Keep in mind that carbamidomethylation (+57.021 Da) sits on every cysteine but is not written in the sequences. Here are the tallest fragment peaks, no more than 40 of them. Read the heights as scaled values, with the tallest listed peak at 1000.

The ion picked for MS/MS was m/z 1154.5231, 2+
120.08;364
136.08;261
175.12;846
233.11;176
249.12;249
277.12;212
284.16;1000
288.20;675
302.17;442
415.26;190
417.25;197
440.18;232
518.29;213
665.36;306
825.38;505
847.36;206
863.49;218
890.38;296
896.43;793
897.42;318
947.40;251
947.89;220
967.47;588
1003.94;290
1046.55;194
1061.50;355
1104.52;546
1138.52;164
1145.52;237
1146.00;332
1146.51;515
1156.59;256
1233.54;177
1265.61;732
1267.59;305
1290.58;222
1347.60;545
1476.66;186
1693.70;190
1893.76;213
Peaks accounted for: 175.12 = y1+ +R, 288.20 = y2+ +L, 417.25 = y3+ +E, 518.29 = y4+ +T, 665.36 = y5+ +F, 825.38 = y6+ +C, 896.43 = y7+ +A, 967.47 = y8+ +A, 1104.52 = y9+ +H, 1290.58 = y11+ +GE, 1347.60 = y12+ +G, 890.38 = y16++, 947.40 = y17++ +N, 1003.94 = y18++ +L, 302.17 = b3+ +STL, 415.26 = b4+ +L, 284.16 = b3-H2O+, 1145.52 = p-H2O++, 1146.00 = p-NH3++, 249.12 = internal FT, 120.08 = immonium F, 1146.51 = p-NH3++ 13C
ID: STLLNSGCQGGEHAACFTELR (secure, 99%)
Chemical formula: C94H150N30O34S2
Explained intensity: 68%
Organism: Homo sapiens
Order taken from the database: S1-L3, S6-Q9, G11-E12

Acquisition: The sample is from Homo sapiens. Cells lysed in 8 M urea with iodoacetamide, sequential Lys-C/trypsin in-solution digestion, C18 Sep-Pak cleanup, 24 reversed-phase peptide fractions, LC-MS/MS on Q Exactive, Mascot search against Swiss-Prot. Frag. method: HCD.